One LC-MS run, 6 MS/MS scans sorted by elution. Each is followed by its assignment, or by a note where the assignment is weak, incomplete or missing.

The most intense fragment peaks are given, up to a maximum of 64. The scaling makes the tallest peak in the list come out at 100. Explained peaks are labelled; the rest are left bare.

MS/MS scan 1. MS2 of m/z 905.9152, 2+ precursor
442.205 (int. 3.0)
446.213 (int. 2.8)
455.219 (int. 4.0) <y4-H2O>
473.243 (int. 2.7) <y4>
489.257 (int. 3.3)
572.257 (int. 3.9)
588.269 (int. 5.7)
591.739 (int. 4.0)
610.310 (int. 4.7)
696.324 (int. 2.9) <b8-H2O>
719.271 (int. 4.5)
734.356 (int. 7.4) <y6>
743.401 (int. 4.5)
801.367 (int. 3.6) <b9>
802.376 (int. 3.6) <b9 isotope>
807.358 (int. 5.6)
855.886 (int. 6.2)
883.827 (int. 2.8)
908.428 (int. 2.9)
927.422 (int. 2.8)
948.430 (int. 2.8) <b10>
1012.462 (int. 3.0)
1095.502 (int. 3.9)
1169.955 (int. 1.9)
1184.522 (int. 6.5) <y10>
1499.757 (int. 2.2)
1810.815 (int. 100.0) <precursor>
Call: TPNAGSVSSFEFNPDNK, probability 90%
Modifications: none
Formula: C78H115N21O29
Backbone bonds with an ion: 5 of 16
Species: Flavobacterium johnsoniae

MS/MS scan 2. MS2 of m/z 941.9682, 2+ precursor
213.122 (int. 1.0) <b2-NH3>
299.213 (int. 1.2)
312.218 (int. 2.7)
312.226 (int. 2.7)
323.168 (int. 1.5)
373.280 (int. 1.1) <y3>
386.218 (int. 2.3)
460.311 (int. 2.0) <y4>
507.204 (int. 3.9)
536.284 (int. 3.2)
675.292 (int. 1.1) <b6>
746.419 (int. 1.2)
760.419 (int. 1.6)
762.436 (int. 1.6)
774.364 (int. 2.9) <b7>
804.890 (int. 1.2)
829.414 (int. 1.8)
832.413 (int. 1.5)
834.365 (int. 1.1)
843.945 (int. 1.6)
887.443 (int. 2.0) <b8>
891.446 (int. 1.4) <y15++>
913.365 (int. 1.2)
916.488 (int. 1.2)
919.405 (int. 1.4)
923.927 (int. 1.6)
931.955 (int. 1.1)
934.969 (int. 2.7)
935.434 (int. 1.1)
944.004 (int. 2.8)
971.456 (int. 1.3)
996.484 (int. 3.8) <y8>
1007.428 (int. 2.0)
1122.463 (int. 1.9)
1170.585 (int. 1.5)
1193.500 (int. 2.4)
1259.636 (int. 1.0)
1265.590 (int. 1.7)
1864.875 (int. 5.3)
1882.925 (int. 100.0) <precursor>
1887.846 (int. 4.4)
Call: TKNSDEVIEEYDSIIK, probability 90%
Modifications: none
Formula: C81H131N19O32
Backbone bonds with an ion: 6 of 15
Species: Flavobacterium johnsoniae
Probable second peptide in the scan: VVLVDYADEDDVYNPR [z=2] - 312.226 b3; 760.419 b7; 1122.463 y9; 1193.500 y10

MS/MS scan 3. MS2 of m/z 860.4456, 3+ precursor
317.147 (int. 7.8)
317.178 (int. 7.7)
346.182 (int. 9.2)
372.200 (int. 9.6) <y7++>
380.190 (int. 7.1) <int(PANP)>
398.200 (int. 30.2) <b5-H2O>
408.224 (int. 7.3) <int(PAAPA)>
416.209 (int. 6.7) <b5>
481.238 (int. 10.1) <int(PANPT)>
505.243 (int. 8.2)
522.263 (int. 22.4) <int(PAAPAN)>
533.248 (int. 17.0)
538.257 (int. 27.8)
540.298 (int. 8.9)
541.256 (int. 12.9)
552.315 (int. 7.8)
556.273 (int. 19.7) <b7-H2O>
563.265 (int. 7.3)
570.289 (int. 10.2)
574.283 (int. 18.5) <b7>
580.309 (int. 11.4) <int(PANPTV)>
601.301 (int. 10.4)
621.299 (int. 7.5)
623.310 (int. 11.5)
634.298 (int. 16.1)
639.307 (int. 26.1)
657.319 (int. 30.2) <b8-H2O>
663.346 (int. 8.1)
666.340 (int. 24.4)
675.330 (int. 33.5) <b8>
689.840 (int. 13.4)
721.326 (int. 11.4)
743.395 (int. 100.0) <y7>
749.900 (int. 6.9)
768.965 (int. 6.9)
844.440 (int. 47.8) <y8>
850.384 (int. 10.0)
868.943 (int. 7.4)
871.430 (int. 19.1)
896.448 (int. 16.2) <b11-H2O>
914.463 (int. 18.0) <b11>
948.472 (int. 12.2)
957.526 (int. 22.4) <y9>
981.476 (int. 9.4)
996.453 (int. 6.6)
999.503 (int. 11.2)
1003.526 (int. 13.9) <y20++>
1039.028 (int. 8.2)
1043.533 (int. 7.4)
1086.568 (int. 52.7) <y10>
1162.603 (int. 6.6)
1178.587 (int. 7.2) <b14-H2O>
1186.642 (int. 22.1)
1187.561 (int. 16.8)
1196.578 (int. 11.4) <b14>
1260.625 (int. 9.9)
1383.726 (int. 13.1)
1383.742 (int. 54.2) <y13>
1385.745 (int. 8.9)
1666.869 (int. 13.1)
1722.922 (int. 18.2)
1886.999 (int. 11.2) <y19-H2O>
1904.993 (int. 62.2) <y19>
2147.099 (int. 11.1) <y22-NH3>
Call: SASVASATPAAPANPTVELTPELAEGK, probability 90%
Modifications: none
Formula: C111H183N29O41
Backbone bonds with an ion: 9 of 26
Species: Flavobacterium johnsoniae
Probable second peptide in the scan: GAWFATSQFGYQQTK [z=2] - 533.248 b5; 634.298 b6; 721.326 b7; 871.430 y7; 996.453 b9; 1187.561 y10

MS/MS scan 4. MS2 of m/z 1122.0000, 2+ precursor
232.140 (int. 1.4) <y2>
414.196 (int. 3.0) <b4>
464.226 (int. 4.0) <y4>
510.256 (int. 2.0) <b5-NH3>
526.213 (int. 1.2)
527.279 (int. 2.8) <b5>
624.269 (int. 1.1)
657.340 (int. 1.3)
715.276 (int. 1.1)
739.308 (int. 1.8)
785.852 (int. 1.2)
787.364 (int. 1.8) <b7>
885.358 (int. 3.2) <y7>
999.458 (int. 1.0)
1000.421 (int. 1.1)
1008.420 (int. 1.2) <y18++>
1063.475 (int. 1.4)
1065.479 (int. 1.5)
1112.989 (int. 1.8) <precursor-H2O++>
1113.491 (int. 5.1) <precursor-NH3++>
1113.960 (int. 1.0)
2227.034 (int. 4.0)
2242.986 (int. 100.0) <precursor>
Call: INADIEMGGTDQLFNC(cam)TMGR, probability 90%
Modifications: carbamidomethylation on C16
Formula: C91H147N27O33S3
Backbone bonds with an ion: 7 of 19
Species: Flavobacterium johnsoniae

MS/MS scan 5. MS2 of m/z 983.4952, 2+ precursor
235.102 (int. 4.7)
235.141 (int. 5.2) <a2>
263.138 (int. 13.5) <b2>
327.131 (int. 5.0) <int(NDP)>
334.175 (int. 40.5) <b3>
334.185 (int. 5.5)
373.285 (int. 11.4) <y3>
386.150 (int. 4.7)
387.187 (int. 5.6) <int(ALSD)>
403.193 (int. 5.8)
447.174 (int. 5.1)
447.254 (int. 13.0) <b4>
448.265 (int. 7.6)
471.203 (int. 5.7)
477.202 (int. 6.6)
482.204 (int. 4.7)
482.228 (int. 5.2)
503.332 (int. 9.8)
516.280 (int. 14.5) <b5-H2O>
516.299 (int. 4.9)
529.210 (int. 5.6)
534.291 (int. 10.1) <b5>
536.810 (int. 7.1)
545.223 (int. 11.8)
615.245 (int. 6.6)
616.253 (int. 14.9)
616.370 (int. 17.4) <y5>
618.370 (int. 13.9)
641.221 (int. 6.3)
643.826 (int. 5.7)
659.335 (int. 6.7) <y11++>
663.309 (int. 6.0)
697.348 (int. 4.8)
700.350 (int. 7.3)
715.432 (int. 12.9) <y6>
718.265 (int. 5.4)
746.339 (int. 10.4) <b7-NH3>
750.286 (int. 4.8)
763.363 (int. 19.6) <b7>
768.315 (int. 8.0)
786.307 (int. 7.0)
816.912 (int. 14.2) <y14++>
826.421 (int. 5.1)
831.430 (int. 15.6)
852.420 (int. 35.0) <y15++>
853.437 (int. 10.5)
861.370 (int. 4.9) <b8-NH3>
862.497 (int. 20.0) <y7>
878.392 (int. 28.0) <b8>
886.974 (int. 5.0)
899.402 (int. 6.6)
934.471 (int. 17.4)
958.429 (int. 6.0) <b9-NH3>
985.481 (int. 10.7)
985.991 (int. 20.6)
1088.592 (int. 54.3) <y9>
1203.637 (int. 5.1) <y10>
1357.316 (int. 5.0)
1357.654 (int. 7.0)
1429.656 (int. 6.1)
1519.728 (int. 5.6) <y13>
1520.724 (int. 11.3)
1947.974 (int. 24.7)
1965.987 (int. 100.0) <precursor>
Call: VYALSDNDPEFVNEILK, probability 99%
Modifications: none
Formula: C89H136N20O30
Backbone bonds with an ion: 11 of 16
Species: Flavobacterium johnsoniae

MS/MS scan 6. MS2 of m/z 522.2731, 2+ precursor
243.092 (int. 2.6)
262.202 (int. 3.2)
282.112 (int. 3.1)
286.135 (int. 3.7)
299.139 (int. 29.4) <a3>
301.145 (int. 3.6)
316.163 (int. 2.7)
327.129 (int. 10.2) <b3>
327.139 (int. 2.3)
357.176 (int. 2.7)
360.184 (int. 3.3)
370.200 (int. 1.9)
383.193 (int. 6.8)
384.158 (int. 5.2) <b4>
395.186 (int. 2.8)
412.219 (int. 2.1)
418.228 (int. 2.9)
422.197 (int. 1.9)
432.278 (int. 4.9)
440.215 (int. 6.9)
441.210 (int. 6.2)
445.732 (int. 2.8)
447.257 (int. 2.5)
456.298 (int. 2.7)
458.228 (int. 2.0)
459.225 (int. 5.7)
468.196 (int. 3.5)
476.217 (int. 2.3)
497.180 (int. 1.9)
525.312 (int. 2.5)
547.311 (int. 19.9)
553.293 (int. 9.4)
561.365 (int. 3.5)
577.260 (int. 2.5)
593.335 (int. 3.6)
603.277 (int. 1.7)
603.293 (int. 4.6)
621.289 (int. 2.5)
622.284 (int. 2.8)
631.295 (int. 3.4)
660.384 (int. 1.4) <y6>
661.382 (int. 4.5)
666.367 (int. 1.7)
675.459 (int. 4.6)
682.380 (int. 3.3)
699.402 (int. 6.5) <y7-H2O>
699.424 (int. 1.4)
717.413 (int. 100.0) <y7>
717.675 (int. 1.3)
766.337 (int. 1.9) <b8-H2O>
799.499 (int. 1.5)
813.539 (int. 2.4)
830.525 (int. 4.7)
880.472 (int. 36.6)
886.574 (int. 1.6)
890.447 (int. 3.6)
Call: DPNGTLDALK, probability 60%

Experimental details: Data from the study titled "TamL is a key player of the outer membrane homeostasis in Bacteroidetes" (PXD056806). Sample: Flavobacterium johnsoniae. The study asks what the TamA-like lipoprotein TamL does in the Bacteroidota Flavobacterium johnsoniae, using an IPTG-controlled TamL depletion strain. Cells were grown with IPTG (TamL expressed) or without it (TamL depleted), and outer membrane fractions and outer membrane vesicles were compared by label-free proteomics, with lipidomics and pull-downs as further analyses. Experimental condition: medium: CYE medium. Peptides were produced with trypsin as the protease. Mass spectrometer used: timsTOF Pro.